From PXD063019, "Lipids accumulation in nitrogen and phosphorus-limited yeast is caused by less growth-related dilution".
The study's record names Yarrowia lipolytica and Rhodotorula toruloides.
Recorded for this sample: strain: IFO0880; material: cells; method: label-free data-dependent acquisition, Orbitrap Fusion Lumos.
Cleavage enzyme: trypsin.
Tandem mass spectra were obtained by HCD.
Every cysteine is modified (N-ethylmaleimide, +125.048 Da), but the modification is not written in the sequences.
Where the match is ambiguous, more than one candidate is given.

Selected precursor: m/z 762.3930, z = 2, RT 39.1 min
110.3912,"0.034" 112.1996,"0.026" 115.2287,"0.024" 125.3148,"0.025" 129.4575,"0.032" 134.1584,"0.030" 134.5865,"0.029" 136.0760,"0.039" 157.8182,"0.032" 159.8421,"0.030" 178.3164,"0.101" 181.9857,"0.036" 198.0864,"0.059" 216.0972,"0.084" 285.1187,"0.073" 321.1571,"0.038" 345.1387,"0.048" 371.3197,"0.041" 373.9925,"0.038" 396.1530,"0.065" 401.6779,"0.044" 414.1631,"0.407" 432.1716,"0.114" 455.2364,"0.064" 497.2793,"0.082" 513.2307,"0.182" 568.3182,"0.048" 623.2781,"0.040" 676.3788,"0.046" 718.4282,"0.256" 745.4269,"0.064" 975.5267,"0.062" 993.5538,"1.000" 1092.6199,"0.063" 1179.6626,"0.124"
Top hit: (+42.01)-SSQSVPTVQLHNGK
Certainty: 90%
Modified residues: acetylation on the N-terminus
Theoretical neutral mass: 1522.7740 Da
Intensity explained: 68%
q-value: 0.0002
Residues whose order the peaks leave open: S1-Q3, P6-Q9, H11-K14
What each peak is:
* 993.5538 = y(9)+
* 414.1631 = b(4)-H2O+
* 513.2307 = b(5)-H2O+
* 1179.6626 = y(11)+
* 432.1716 = b(4)+
* 216.0972 = int. SQ
* 497.2793 = y(9)++
* 455.2364 = y(4)+
* 1092.6199 = y(10)+
* 975.5267 = y(9)-H2O+
* 198.0864 = int. SQ-H2O
* 345.1387 = b(3)+
* 568.3182 = y(5)+
* 676.3788 = int. PTVQLH